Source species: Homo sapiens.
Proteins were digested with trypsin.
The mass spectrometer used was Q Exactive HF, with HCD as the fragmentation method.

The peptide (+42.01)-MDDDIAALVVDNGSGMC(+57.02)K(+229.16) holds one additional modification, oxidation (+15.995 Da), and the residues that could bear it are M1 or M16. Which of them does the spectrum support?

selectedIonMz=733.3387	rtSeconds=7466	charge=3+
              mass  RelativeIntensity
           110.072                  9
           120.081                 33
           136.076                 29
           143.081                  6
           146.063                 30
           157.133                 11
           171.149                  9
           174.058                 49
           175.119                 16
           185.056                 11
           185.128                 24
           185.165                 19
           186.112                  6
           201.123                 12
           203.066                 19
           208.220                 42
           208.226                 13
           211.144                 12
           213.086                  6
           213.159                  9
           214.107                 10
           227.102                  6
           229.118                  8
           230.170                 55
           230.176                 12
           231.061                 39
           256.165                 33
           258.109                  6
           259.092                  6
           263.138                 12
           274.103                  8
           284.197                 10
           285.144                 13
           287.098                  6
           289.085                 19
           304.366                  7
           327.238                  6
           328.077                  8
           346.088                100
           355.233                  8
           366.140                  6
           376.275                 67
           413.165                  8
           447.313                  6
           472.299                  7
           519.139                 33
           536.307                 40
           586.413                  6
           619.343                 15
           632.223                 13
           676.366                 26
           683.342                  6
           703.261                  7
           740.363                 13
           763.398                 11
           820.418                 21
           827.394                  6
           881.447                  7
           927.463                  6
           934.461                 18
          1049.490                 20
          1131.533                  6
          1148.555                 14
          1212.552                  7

Site assignment: M16 ((+42.01)-MDDDIAALVVDNGSGM(+15.99)C(+57.02)K(+229.16)). For b1 at 174.058, b2 at 289.085 and b4 at 519.139, M16 gives a match and placement on M1 gives none.

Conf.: almost certain, 99%
Peak labels: 146.063 [a1], 174.058 [b1], 230.170 [tag ion], 256.165 [int(IAA)], 284.197 [int(ALV)], 287.098 [int(DNG)], 289.085 [b2], 346.088 [int(DDD)], 355.233 [int(AALV)], 376.275 [y1], 519.139 [b4], 536.307 [y2], 619.343 [y3-CH4SO], 632.223 [b5], 676.366 [y4-CH4SO], 683.342 [y3], 703.261 [b6], 740.363 [y4], 763.398 [y5-CH4SO], 820.418 [y6-CH4SO], 827.394 [y5], 934.461 [y7-CH4SO], 1049.490 [y8-CH4SO], 1148.555 [y9-CH4SO], 1212.552 [y9]